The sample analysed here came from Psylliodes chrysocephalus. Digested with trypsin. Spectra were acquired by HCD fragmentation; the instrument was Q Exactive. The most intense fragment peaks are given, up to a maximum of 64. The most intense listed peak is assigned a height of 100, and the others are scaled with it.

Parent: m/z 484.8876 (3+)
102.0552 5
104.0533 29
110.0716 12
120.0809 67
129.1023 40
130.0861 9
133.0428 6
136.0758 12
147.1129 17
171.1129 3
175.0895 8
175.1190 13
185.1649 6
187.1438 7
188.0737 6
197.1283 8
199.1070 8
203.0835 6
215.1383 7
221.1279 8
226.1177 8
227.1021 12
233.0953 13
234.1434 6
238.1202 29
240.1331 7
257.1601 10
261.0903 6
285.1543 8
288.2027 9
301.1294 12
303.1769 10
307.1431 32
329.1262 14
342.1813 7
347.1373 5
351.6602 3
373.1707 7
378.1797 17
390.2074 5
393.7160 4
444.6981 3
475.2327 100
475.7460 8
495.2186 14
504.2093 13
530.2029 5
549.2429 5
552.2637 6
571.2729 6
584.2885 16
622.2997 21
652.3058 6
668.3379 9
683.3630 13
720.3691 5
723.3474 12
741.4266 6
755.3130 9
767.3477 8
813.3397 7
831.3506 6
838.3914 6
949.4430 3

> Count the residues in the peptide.
Number of residues: 12.

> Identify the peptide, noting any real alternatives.
MEKDPQ[Deamidated]TFPAC[Carbamidomethyl]K
Estimated probability: 95%

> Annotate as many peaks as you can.
y1 147.1129
y2 307.1431
y3 378.1797
y4 475.2327
y4++ 238.1202
y5 622.2997
y6 723.3474
y8 949.4430
b2 261.0903
b4 504.2093
b7 831.3506
y1-H2O 129.1023
y1-NH3 130.0861
y11-H2O++ 652.3058
b7-H2O 813.3397
a2 233.0953
internal PQ[Deamidated]-CO 199.1070
internal PQ[Deamidated] 227.1021
internal PAC[Carbamidomethyl] 329.1262
internal EKD 373.1707
imm(E) 102.0552
imm(M) 104.0533
imm(F) 120.0809
imm(C(cam)) 133.0428

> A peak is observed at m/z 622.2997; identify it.
What appears at m/z 622.2997 is y5, namely the last 5 residues (FPACK), charge 1+.

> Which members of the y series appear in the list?
y1, y2, y3, y4, y5, y6 and y8.

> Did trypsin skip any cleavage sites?
It contains 1, located after K3.

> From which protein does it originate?
Uncharacterized protein (PSYICH_LOCUS2983, A0A9P0CMK9), residues 151 to 162.